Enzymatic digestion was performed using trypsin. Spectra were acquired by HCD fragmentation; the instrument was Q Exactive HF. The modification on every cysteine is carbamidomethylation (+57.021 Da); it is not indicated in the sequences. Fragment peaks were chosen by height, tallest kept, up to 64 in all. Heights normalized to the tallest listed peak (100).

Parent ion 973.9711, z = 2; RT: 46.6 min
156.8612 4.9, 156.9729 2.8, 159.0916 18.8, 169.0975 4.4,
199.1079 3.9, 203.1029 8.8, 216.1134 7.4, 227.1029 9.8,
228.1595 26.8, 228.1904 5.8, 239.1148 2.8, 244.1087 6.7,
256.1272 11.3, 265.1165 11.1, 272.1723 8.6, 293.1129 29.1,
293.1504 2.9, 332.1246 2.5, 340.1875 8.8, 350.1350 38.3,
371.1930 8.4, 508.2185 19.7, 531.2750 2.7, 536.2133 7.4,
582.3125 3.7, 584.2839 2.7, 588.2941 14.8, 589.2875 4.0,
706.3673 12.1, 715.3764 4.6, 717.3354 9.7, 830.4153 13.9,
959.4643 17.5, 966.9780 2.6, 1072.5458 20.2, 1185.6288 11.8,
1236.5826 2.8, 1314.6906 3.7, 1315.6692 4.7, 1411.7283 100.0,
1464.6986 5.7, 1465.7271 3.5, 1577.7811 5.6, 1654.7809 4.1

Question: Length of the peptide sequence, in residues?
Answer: Its length is 16 residues.

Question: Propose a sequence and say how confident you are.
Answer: YEGWPELLELEGCVPR
How sure: confident

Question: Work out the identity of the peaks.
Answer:
ion	m/z
y(2)	272.1723
y(4)	531.2750
y(5)	588.2941
y(6)	717.3354
y(7)	830.4153
y(8)	959.4643
y(9)	1072.5458
y(10)	1185.6288
y(12)	1411.7283
y(12)++	706.3673
b(2)	293.1129
b(3)	350.1350
b(4)	536.2133
b(3)-H2O	332.1246
a(2)	265.1165
a(4)	508.2185
int. PE-CO	199.1079
int. GW-CO	216.1134
int. PE	227.1029
int. GW	244.1087
int. PEL	340.1875
int. PELLE	582.3125
imm(W)	159.0916

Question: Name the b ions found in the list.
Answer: b2, b3 and b4.

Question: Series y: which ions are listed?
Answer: y2, y4, y5, y6, y7, y8, y9, y10 and y12.

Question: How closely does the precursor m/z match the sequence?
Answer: Using the theoretical m/z of 973.9695, one obtains an error of +1.7 ppm.

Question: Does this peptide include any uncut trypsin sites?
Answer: No site was missed.